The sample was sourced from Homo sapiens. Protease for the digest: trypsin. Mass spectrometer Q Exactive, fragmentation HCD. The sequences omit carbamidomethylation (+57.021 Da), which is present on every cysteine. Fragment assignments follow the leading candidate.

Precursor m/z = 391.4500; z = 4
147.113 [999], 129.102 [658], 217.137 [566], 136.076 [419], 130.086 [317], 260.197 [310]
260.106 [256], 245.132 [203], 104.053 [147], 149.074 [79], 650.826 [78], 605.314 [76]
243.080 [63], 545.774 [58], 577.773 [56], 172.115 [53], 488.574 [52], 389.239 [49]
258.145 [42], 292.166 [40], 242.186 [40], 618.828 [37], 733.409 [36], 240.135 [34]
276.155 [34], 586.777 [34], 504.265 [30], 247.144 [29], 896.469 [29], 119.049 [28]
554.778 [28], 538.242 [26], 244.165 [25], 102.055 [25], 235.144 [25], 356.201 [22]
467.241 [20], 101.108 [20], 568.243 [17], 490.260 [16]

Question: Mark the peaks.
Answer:
147.113 y_1
276.155 y_2
389.239 y_3
504.265 y_4
605.314 y_5
733.409 y_6
896.469 y_7
586.777 y_9(2+)
650.826 y_10(2+)
488.574 y_11(3+)
129.102 y_1-18
130.086 y_1-17
258.145 y_2-18
554.778 y_9-64(2+)
577.773 y_9-18(2+)
618.828 y_10-64(2+)
245.132 b_2-18
235.144 a_2
292.166 int(YK)
568.243 int(YKEM(ox))
101.108 imm. K
102.055 imm. E
104.053 imm. M
136.076 imm. Y

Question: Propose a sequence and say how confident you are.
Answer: VYKEM(ox)YKTDLEK
P(correct): 0.99

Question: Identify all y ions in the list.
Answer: y1, y2, y3, y4, y5, y6, y7, y9, y10 and y11.

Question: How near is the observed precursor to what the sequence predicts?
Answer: The deviation from the calculated m/z of 391.4497 is +0.7 ppm.